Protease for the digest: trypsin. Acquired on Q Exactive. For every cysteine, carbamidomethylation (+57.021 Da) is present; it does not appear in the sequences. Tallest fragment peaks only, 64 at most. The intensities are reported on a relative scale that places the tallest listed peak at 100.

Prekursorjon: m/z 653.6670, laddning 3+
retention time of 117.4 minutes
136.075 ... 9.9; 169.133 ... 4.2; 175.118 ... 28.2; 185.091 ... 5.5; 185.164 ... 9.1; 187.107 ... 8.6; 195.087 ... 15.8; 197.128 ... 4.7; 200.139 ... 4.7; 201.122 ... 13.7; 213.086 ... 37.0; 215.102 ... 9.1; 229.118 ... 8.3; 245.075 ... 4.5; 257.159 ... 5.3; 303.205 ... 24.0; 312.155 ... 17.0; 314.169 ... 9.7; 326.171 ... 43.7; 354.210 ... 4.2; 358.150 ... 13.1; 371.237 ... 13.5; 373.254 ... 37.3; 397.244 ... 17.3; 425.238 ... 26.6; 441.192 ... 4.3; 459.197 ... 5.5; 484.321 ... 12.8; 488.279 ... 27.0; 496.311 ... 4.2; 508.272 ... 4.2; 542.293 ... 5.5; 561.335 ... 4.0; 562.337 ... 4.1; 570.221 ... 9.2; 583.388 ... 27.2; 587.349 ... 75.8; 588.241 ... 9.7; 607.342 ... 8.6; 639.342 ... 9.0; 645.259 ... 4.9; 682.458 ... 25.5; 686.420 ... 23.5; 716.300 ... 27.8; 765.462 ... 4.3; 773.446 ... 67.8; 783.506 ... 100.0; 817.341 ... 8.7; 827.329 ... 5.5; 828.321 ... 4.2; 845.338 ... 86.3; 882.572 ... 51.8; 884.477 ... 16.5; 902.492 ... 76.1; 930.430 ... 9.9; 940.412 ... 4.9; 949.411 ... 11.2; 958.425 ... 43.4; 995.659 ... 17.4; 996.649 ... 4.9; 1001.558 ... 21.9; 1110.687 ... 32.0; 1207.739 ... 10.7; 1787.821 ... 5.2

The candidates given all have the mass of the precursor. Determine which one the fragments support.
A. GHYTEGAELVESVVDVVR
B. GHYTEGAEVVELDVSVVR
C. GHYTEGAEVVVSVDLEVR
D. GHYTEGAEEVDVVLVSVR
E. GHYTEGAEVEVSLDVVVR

A, namely GHYTEGAELVESVVDVVR. For the b and y ions, the match counts are 16 for A, 9 for B, 8 for C, 8 for D and 10 for E.

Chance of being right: 99%
Fragment assignments:
b8	845.34
y8	902.49
y5	587.35
y7	773.45
b9	958.43
y3	373.25
y1	175.12
b7	716.30
y4	488.28
y6	686.42
y9	1001.56
y8-H2O	884.48
b2	195.09
internal-VE-CO	201.12
b3	358.15
Imm-Y	136.08
a9	930.43
internal-AEL	314.17
b5	588.24
internal-VD	215.10
a8	817.34
internal-SV	187.11
internal-VE	229.12
b4	459.20
b8-H2O	827.33
y2-NH3	257.16
b6	645.26
b9-H2O	940.41
Another precursor seems to contribute: VPDLVTVVLPVR [z=2] - b2 197.13, b3 312.16, y3 371.24, b4 425.24, y4 484.32, y5 583.39, y6 682.46, y7 783.51, y8 882.57, y9 995.66, y10 1110.69, y11 1207.74